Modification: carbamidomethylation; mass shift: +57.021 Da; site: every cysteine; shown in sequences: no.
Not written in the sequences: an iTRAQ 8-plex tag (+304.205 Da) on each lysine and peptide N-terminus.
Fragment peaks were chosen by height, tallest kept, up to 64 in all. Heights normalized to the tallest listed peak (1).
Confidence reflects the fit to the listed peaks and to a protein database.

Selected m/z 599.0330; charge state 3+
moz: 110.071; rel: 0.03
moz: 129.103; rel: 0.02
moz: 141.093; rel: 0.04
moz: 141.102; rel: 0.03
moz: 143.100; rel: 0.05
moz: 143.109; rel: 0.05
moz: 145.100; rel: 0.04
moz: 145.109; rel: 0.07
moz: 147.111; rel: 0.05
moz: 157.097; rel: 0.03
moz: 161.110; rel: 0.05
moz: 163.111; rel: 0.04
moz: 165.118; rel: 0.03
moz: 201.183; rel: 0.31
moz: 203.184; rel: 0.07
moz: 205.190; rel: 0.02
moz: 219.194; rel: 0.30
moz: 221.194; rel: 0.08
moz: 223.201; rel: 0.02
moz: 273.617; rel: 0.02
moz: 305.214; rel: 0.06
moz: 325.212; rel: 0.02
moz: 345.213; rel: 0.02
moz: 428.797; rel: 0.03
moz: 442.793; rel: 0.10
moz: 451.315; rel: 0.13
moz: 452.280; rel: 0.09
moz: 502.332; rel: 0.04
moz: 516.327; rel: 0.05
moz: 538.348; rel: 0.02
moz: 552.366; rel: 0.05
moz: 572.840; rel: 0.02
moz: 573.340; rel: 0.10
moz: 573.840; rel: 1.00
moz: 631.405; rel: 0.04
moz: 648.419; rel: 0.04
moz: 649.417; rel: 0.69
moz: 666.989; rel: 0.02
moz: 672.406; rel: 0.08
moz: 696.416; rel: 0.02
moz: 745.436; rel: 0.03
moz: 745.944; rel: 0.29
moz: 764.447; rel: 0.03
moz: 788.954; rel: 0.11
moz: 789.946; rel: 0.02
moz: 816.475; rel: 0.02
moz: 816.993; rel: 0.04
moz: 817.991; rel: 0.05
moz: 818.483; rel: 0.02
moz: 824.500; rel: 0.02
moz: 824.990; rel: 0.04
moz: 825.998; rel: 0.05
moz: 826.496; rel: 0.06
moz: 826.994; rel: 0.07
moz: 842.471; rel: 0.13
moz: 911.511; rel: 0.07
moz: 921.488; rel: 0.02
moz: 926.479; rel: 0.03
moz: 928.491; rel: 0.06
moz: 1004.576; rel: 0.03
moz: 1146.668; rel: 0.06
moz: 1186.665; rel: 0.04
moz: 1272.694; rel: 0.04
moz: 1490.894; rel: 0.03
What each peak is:
451.315 y1
552.366 y2
649.417 y3
325.212 y3++
764.447 y4
911.511 y5
672.406 y6++
452.280 b1
442.793 b2++
516.327 b3++
1146.668 b4
573.840 b4++
631.405 y3-H2O
305.214 cleaved tag
Putative IDs:
1. FKFDPTK - 99%
Formula: C64[13C]21H135N18[15N]3O20; Theoretical neutral mass: 1794.0808 Da; Error: -2.0 ppm; Matched intensity: 46%; Observed mass: 1794.077 Da

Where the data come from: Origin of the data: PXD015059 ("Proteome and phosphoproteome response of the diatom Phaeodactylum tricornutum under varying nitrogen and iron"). The sample was obtained from Phaeodactylum tricornutum. The sample: material: cells; fraction: fraction 3. The measurements were made on LTQ Orbitrap Velos.